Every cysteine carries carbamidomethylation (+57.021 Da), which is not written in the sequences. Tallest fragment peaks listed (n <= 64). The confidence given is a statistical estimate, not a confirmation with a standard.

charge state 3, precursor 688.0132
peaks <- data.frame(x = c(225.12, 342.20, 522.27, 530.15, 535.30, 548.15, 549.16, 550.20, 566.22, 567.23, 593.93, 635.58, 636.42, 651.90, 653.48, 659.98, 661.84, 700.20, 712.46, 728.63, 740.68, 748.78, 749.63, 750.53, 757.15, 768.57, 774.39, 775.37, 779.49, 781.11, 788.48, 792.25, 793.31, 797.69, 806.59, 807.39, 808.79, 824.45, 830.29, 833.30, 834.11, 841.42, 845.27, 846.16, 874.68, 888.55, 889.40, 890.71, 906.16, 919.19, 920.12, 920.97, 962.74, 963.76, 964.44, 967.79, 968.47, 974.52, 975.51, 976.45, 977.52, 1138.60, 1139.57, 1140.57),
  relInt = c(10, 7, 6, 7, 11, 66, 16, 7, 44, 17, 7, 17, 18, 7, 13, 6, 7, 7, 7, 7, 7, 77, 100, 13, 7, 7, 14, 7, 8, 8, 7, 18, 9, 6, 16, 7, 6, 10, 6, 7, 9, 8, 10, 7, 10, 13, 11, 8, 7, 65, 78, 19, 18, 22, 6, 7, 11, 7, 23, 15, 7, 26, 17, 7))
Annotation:
m/z 888.55: y7+
m/z 975.51: y8+ +S
m/z 1138.60: y9+ +Y
m/z 748.78: y12++ +PEK[+4.0251]
m/z 806.59: y13++ +D
m/z 919.19: y15++ +PE
m/z 225.12: b2+ +HS
m/z 566.22: b5+ +PED
m/z 792.25: b7+ +PE
m/z 833.30: b14++
m/z 548.15: b5-H2O+
m/z 774.39: b7-H2O+
m/z 535.30: b9-H2O++
m/z 824.45: b14-H2O++
m/z 549.16: b5-H2O+ iso1
m/z 567.23: b5+ iso1
m/z 775.37: b7-H2O+ iso1
m/z 793.31: b7+ iso1
m/z 976.45: y8+ iso1
m/z 1139.57: y9+ iso1
Assignment: HSPEDPEK[+4.0251]YSCFALFVK[+4.0251], probability 0.99
Modifications: a SILAC label on K8 and a SILAC label on K17 | Calculated monoisotopic mass: 2061.0117 Da | Explained intensity: 46% | Cleavages seen: 8 of 16 | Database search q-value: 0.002 | Order not shown by the fragments: H1-S2, P3-E4, P6-E7, C11-L14, F15-K17

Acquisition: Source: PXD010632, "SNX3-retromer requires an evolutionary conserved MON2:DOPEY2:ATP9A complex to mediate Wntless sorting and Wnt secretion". Source species: Homo sapiens. The sample: strain: RPE-1; material: cell lysate; extract: GFP nanotrap immunoprecipitation; silac channels: GFP (light), GFP-SNX3 (medium), GFP-SNX12 (heavy). Enzyme: trypsin. The measurements used LTQ Orbitrap Velos as the mass spectrometer and CID for fragmentation. Low-resolution MS/MS; allow 0.5 m/z on fragment masses.